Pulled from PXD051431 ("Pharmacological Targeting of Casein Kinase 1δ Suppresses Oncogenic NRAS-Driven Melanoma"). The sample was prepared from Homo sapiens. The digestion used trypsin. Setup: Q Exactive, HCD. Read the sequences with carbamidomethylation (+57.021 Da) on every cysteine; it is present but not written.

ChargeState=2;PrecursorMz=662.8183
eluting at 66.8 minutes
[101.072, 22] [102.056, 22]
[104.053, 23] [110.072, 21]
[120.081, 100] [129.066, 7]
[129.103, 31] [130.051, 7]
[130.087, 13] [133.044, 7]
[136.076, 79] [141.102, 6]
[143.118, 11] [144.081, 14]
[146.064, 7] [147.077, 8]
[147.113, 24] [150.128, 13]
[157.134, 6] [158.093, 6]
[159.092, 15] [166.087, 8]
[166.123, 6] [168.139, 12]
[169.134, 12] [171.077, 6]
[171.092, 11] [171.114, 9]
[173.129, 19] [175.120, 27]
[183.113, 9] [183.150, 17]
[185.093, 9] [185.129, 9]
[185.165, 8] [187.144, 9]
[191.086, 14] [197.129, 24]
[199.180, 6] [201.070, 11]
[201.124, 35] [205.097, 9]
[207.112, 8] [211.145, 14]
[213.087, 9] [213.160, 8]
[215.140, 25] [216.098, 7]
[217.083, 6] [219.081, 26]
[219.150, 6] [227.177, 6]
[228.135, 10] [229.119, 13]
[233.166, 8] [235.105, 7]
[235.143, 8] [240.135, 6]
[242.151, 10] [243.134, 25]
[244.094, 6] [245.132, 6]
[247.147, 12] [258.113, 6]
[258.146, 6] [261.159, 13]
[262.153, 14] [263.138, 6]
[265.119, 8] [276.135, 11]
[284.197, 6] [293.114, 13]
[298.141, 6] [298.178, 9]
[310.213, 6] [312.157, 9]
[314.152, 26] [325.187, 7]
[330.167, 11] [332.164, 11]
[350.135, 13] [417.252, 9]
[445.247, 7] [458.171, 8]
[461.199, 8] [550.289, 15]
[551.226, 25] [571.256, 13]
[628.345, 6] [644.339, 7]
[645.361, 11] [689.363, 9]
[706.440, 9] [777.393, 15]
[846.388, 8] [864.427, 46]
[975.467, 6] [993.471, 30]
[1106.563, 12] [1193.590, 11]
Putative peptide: MSLESLICESR (confidence 0.99)
Modifications: only the fixed ones
Calculated monoisotopic mass: 1323.6163 Da
Precursor error: +4.4 ppm
Explained intensity: 26%
Bond coverage: 8 of 10
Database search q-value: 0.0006
Organism: Homo sapiens
Precursor neutral mass: 1323.622 Da
Cleavage: one end was not made by the enzyme
Annotation:
* 864.43 = y7
* 993.47 = y8
* 175.12 = y1
* 219.08 = b2
* 314.15 = b3-18
* 551.23 = y4
* 104.05 = immonium M
* 102.06 = immonium E
* 777.39 = y6
* 191.09 = a2
* 262.15 = y2
* 1106.56 = y9
* 330.17 = internal-SLE
* 201.07 = b2-18
* 332.16 = b3
* 1193.59 = y10
* 312.16 = internal-SLE-18
* 133.04 = immonium C(cam)
* 975.47 = y8-18
* 158.09 = y1-17